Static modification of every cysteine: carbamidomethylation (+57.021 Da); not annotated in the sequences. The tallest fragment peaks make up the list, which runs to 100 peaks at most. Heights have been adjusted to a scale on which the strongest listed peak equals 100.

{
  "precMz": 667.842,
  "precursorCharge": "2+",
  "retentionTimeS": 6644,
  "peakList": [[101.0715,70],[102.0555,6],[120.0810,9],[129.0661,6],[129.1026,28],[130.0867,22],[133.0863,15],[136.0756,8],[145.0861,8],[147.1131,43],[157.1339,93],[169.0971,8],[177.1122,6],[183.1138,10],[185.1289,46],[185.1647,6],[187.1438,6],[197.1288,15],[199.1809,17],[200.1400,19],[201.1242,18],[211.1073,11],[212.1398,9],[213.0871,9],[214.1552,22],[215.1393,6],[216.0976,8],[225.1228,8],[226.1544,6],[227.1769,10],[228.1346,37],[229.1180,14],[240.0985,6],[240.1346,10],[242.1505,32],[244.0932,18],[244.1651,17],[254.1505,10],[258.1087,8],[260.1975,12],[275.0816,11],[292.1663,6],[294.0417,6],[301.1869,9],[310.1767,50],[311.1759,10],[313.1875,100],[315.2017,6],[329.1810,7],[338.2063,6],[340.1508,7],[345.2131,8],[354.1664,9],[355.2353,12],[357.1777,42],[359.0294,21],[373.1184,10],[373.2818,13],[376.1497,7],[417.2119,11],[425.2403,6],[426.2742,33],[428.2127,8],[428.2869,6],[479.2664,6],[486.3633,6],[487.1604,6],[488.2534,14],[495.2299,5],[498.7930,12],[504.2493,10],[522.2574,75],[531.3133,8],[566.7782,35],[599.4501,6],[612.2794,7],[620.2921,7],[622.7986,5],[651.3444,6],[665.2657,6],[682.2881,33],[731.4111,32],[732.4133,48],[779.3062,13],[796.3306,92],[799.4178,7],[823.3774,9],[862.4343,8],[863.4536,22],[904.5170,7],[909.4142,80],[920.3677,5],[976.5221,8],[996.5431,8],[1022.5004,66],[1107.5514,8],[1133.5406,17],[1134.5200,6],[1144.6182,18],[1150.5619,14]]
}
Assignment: ALQLINCPDYK, probability 99%
Modifications: only the fixed ones; Molecular formula: C59H95N15O18S; Calculated monoisotopic mass: 1333.6700 Da; Taxon: Homo sapiens; Residues whose order the peaks leave open: A1-L2, P8-D9
Fragment ions:
| m/z | ion |
|---|---|
| 101.0715 | immonium Q |
| 129.1026 | y1-H2O |
| 130.0867 | y1-NH3 |
| 136.0756 | immonium Y |
| 147.1131 | y1 |
| 157.1339 | a2 |
| 185.1289 | b2 |
| 199.1809 | int LI-CO |
| 200.1400 | int IN-CO |
| 213.0871 | int PD |
| 214.1552 | int LQ-CO |
| 227.1769 | int LI |
| 228.1346 | int IN |
| 242.1505 | int LQ |
| 275.0816 | int NC |
| 292.1663 | y2-H2O |
| 310.1767 | y2 |
| 313.1875 | b3 |
| 355.2353 | int LQL |
| 373.1184 | int CPD |
| 376.1497 | int PDY |
| 426.2742 | b4 |
| 487.1604 | int NCPD |
| 504.2493 | y4-H2O |
| 522.2574 | y4 |
| 566.7782 | y9-H2O²⁺ |
| 665.2657 | y5-NH3 |
| 682.2881 | y5 |
| 779.3062 | y6-NH3 |
| 796.3306 | y6 |
| 909.4142 | y7 |
| 1022.5004 | y8 |
| 1133.5406 | y9-NH3 |
| 1150.5619 | y9 |

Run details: Taxonomy: Homo sapiens. Sample details: material: colorectal tissue, microdissected cells (FFPE); clinical group: adenoma. Fragment ions were generated by HCD.